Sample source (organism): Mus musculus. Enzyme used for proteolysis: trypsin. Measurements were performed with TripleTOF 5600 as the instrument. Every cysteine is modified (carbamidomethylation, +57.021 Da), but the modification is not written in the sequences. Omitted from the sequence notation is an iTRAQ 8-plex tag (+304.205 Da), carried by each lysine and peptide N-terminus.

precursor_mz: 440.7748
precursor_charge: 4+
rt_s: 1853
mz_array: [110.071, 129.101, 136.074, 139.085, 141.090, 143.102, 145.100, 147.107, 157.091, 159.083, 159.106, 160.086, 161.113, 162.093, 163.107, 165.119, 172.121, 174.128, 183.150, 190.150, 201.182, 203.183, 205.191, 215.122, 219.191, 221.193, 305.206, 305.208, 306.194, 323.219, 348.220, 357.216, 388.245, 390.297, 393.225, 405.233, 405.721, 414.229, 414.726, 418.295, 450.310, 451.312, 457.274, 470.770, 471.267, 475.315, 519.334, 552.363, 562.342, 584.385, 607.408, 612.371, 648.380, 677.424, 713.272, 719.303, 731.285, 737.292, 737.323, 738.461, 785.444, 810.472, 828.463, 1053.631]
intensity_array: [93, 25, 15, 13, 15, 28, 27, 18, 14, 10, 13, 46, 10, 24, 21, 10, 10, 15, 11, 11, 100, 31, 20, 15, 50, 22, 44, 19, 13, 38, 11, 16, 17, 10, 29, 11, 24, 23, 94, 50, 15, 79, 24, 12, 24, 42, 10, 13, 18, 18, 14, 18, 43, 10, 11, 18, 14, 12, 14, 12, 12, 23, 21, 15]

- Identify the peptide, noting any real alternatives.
  LGHTDILVGVK, probability 99%

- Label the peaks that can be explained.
  414.726 = b5++, 110.071 = imm H, 451.312 = y1, 418.295 = b1, 475.315 = b2, 405.721 = b5-H2O++, 471.267 = b6++, 305.208 = cleaved tag, 612.371 = b3, 584.385 = a3, 357.216 = b4++, 607.408 = y3, 390.297 = a1

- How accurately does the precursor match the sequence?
  -6.6 ppm, based on a calculated m/z of 440.7777.